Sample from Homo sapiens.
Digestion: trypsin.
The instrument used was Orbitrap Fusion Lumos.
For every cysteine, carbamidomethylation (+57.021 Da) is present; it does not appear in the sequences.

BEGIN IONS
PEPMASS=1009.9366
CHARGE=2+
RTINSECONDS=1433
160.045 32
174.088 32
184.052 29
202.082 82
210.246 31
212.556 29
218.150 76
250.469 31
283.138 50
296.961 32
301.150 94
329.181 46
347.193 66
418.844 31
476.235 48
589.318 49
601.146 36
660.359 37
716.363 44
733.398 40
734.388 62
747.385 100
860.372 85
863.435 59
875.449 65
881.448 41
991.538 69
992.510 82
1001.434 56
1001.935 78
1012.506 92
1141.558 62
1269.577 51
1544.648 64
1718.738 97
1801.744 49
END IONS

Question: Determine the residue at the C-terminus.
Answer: Lysine, i.e. K.

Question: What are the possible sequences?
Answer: {"NSVSSCDQEHQSALEEAK": 0.99}

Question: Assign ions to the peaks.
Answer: 218.150 [y2 +AK] | 347.193 [y3 +E] | 476.235 [y4 +E] | 589.318 [y5 +L] | 660.359 [y6 +A] | 747.385 [y7 +S] | 875.449 [y8 +Q] | 1012.506 [y9 +H] | 1141.558 [y10 +E] | 1544.648 [y13 +CDQ] | 1718.738 [y15 +SS] | 202.082 [b2 +NS] | 301.150 [b3 +V] | 1801.744 [b16] | 329.181 [y3-18] | 283.138 [b3-18] | 174.088 [a2] | 1001.434 [precursor-17^2] | 1001.935 [precursor-17^2 isotope]

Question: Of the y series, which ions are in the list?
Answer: y2, y3, y4, y5, y6, y7, y8, y9, y10, y13 and y15.

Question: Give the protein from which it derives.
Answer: SPARC-related modular calcium-binding protein 2 (SMOC2, Q9H3U7), residues 211 to 228.